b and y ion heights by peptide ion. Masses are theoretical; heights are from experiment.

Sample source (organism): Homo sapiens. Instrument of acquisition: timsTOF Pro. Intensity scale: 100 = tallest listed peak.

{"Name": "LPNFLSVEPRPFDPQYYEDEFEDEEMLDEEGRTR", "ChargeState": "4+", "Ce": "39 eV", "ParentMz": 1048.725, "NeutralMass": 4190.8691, "mass_to_charge": [1340.553, 1227.998, 1219.071, 1032.515, 900.483, 862.401, 804.844, 756.896, 747.374, 740.323, 682.809, 672.372, 585.340, 577.322, 472.255, 374.191, 325.187, 211.144], "rel_int": [69, 72, 47, 91, 77, 24, 49, 83, 52, 57, 100, 67, 61, 100, 66, 51, 76, 83], "label": ["y21++", "y19++", "b20++", "b17++", "b8", "y7", "y13++", "b13++", "y6", "y12++", "y11++", "b6", "b5", "b10++", "b4", "y6++", "b3", "b2"]}

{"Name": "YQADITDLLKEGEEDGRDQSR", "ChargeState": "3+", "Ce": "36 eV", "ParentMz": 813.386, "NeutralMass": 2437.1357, "mass_to_charge": [1138.043, 1132.519, 1074.014, 1038.496, 1033.520, 980.982, 967.461, 924.440, 920.436, 873.916, 816.403, 807.352, 803.386, 759.861, 718.359, 703.319, 639.271, 591.277, 574.750, 478.193, 390.210, 363.166, 359.683, 292.129], "rel_int": [63, 9, 84, 77, 48, 61, 32, 96, 50, 84, 100, 95, 87, 91, 65, 77, 79, 65, 83, 35, 59, 52, 57, 82], "label": ["y20++", "b20++", "y19++", "y18++", "b9", "y17++", "b17++", "y16++", "b8", "y15++", "y14++", "b7", "b14++", "y13++", "y6", "y12++", "y11++", "b5", "y10++", "b4", "y3", "b3", "y6++", "b2"]}

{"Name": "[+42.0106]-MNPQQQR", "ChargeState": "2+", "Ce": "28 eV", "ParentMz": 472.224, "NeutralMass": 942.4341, "mass_to_charge": [770.390, 656.347, 559.295, 513.213, 431.236], "rel_int": [34, 100, 30, 45, 22], "label": ["y6", "y5", "y4", "b4", "y3"]}

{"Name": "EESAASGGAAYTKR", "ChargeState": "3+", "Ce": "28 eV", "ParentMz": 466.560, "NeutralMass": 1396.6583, "mass_to_charge": [981.511, 910.474, 823.442, 766.421, 709.399, 689.274, 638.362, 491.259, 455.741, 404.262, 259.092], "rel_int": [23, 72, 8, 42, 69, 46, 59, 62, 100, 32, 60], "label": ["y10", "y9", "y8", "y7", "y6", "b8", "y5", "y10++", "y9++", "y3", "b2"]}

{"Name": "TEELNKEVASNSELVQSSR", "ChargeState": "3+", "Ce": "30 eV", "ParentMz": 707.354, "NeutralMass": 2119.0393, "mass_to_charge": [1431.660, 1215.585, 1177.581, 1106.544, 1101.542, 1019.512, 1014.510, 1010.003, 945.482, 943.473, 905.469, 886.439, 880.961, 844.405, 824.418, 822.410, 818.437, 772.876, 716.334, 715.362, 689.394, 651.812, 638.828, 608.296, 587.267, 576.310, 553.775, 551.275, 507.759, 477.242, 473.224, 472.240, 453.238, 409.722, 360.140, 349.183, 345.201, 231.098], "rel_int": [43, 29, 28, 57, 36, 33, 67, 98, 61, 31, 35, 60, 64, 93, 48, 45, 80, 93, 58, 50, 72, 55, 69, 57, 75, 83, 48, 52, 58, 100, 33, 93, 61, 64, 64, 39, 52, 44], "label": ["b13", "b11", "y11", "y10", "b10", "y9", "b9", "y18++", "y17++", "b8", "y8", "b16++", "y16++", "b7", "y15++", "b15++", "y7", "b14++", "b13++", "b6", "y6", "b12++", "y12++", "b11++", "b5", "y5", "y10++", "b10++", "b9++", "y4", "b4", "b8++", "y8++", "y7++", "b3", "y3", "y6++", "b2"]}

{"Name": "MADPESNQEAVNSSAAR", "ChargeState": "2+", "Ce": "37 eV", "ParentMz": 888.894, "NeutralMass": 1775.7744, "mass_to_charge": [1002.383, 904.448, 775.406, 704.369, 631.239, 605.300, 544.207, 404.225], "rel_int": [12, 93, 100, 48, 48, 89, 48, 52], "label": ["b9", "y9", "y8", "y7", "b6", "y6", "b5", "y4"]}